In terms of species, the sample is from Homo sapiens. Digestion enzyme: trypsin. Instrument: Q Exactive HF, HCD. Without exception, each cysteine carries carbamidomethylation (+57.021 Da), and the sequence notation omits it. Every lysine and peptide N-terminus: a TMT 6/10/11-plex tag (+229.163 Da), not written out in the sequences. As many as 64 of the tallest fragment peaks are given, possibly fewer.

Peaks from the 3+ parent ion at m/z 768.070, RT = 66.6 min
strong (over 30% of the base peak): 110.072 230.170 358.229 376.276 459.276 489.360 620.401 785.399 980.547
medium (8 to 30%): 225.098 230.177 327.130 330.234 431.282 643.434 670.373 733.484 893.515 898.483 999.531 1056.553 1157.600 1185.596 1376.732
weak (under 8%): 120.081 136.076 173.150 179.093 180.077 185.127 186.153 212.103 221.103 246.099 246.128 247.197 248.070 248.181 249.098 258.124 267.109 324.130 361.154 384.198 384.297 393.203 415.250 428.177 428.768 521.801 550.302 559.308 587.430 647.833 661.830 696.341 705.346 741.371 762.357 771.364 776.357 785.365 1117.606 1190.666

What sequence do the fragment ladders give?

Precursor m/z 768.070, charge 3+, neutral mass 2301.188 Da.

y series (read from the C-terminus; start 19.018, water plus a proton):
y1 376.276: +357.258 = K(+229.16)
y2 489.360: +113.084 = L/I
y3 620.401: +131.041 = M
y4 733.484: +113.083 = L/I
y5 893.515: +160.031 = C(+57.02)
y6 980.547: +87.032 = S
y7 1117.606: +137.059 = H
Gap from the last y ion to MH+: 1184.59 = residues left unassigned

b ladder (N-terminus first), start = proton (1.007):
b1 358.229: +357.222 = Q with the terminal +229.16
b2 459.276: +101.047 = T
b4 670.373: +211.097 = possibly N + P (order not shown)
b5 785.399: +115.026 = D
b6 898.483: +113.084 = L/I
b7 999.531: +101.048 = T
b8 1056.553: +57.022 = G
b9 1185.596: +129.043 = E

Partial sequence: QT<gap 211.097>DLTGEHSCLMLK. Read L as L or I.

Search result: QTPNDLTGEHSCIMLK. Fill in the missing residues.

211.097 = PN (calculated 211.096)
The peptide's calculated mass is 2301.186 Da.

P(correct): 99%
Fragment matches:
376.28	y1 +K
489.36	y2 +L
620.40	y3 +M
733.48	y4 +I
893.52	y5 +C
980.55	y6 +S
1117.61	y7 +H
559.31	y7^2
358.23	b1 +Q
459.28	b2 +T
670.37	b4 +PN
785.40	b5 +D
898.48	b6 +L
999.53	b7 +T
1056.55	b8 +G
1185.60	b9 +E
661.83	b10^2 +H
705.35	b11^2 +S
785.37	b12^2 +C
550.30	y7-H2O^2
696.34	b11-H2O^2
776.36	b12-H2O^2
330.23	a1
431.28	a2
1157.60	a9
212.10	int. PN
225.10	int. HS
248.07	int. SC
249.10	int. EH-H2O
267.11	int. EH
324.13	int. GEH
327.13	int. PND
361.15	int. SCI
428.18	int. TPND
110.07	immonium H
230.17	cleaved tag